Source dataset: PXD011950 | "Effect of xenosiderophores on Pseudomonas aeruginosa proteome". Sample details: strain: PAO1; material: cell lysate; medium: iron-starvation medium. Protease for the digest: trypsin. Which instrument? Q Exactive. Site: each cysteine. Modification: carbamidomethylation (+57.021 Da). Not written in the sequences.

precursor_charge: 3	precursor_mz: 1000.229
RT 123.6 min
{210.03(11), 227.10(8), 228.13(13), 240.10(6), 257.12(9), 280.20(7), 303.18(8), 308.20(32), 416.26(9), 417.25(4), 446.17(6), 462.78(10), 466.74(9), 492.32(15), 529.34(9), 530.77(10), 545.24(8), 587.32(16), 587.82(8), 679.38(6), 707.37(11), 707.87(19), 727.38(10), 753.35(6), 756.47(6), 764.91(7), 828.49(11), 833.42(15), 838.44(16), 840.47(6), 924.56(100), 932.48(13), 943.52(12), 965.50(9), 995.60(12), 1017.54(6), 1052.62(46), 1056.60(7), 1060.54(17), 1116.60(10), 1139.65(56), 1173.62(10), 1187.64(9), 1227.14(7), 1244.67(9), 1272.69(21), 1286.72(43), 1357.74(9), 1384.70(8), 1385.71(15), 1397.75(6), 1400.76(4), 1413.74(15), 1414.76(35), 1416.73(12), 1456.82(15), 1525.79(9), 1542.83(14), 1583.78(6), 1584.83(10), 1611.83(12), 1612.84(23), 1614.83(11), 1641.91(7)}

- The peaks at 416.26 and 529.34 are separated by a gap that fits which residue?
  Delta = 113.08; match: leucine or isoleucine (L/I) (residue mass 113.08).

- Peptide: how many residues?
  It contains 29 residues.

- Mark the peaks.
  303.18 = y2 +QR, 416.26 = y3 +L, 529.34 = y4 +L, 756.47 = y6 +QV, 924.56 = y8 +PA, 462.78 = y8(2+), 995.60 = y9 +A, 1052.62 = y10 +G, 1139.65 = y11 +S, 1286.72 = y12 +F, 1414.76 = y13 +Q, 1542.83 = y14 +Q, 1641.91 = y15 +V, 492.32 = b5, 1017.54 = b11, 1116.60 = b12 +V, 1244.67 = b13 +Q, 1357.74 = b14 +L, 1456.82 = b15 +V, 1397.75 = y13-17, 228.13 = internal QV, 257.12 = internal QQ, 308.20 = internal LPP

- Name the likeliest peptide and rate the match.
  ALPPLPGDAGQVQLVQQFSGAPAQVLLQR
Match confidence: 90%
Likely co-fragmented peptide: LGCDVICEKPLVPTPEMLDQLAVIER [z=3] - 417.25 = y3, 446.17 = b4, 545.24 = b5, 828.49 = y7, 943.52 = y8, 1056.60 = y9, 1187.64 = y10, 1384.70 = b12, 1413.74 = y12, 1611.83 = y14